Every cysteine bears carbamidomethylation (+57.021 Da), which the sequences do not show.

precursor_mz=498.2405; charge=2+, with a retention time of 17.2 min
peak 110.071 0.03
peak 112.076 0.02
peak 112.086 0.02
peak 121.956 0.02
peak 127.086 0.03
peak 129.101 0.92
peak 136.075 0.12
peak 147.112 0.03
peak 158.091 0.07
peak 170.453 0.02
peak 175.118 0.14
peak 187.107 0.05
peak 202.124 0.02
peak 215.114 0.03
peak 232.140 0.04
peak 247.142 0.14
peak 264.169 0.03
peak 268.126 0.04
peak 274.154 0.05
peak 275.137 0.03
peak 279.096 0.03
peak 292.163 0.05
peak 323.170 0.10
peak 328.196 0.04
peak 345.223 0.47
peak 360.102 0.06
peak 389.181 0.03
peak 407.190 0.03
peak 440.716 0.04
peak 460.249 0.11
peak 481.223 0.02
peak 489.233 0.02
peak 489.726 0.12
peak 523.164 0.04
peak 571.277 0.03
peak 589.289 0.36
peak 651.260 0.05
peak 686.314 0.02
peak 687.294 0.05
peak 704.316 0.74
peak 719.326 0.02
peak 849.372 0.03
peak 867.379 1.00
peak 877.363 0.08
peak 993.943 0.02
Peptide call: KYDEDLGR (99%)
Formula: C42H66N12O16; Mass error: -5.5 ppm; Share of listed intensity explained: 71%; Backbone bonds with an ion: 7 of 7; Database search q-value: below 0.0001; Protein: Spermatogenesis-associated serine-rich protein 2 (SPATS2, Q86XZ4); Location: 343-350; Protein's organism: Homo sapiens; Residues whose order the peaks leave open: none
Peak identities:
112.086 immonium R-NH3
136.075 immonium Y
158.091 y1-NH3+
175.118 y1+
215.114 y2-NH3+
232.140 y2+
264.169 a2+
274.154 b2-H2O+
275.137 b2-NH3+
279.096 internal YD
292.163 b2+
328.196 y3-NH3+
345.223 y3+
360.102 internal DED
389.181 b3-H2O+
407.190 b3+
460.249 y4+
489.233 prec-H2O++
489.726 prec-NH3++
523.164 internal YDED
571.277 y5-H2O+
589.289 y5+
651.260 b5+
686.314 y6-H2O+
687.294 y6-NH3+
704.316 y6+
849.372 y7-H2O+
867.379 y7+

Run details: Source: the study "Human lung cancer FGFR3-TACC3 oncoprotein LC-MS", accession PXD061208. Species of origin: Homo sapiens. Sample details: strain: A549; material: cell lysate immunoprecipitate; extract: anti-FLAG immunoprecipitation. Digested with trypsin. The instrument was Orbitrap Exploris 480, and the fragmentation method was HCD.